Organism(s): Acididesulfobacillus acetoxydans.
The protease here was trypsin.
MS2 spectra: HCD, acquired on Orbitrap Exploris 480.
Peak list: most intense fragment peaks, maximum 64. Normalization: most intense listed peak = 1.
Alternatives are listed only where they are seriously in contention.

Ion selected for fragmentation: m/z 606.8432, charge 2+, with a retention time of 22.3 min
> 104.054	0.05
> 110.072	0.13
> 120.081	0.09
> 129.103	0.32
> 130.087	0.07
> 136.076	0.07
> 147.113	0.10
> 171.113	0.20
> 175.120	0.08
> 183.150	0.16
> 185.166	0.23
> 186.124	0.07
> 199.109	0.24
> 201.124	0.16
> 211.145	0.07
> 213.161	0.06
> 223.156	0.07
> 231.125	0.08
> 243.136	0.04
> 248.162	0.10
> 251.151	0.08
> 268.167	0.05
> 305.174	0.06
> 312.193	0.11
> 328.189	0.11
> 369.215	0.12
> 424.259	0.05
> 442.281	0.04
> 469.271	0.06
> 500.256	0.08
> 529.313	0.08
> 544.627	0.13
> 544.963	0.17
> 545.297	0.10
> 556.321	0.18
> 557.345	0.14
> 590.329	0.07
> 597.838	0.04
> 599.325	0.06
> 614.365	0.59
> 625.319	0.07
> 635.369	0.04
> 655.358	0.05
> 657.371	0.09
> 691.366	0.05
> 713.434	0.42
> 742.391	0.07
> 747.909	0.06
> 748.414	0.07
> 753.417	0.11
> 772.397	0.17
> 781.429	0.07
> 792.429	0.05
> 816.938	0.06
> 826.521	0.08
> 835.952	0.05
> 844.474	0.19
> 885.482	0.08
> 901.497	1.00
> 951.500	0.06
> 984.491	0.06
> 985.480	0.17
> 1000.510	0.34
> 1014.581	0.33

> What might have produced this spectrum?
TPIGMVGPVVSR
P(correct): 0.99

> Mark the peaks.
901.50 = y9 | 614.37 = y6 | 713.43 = y7 | 1014.58 = y10 | 199.11 = b2 | 171.11 = a2 | 844.47 = y8 | 556.32 = y11 2+ | 183.15 = PI-CO internal | 557.35 = y5 | 369.22 = b4 | 312.19 = b3 | 175.12 = y1 | 500.26 = b5 | 211.15 = PI internal | 599.33 = b6 | 268.17 = PIG internal | 104.05 = imm(M) | 442.28 = y4-H2O | 597.84 = parent-H2O 2+
Probable second peptide in the scan: VIDIDQSPIGR, charge 2, m/z 606.84; its peaks: 213.16 = b2 | 328.19 = b3 | 529.31 = y5 | 657.37 = y6 | 772.40 = y7 | 885.48 = y8 | 1000.51 = y9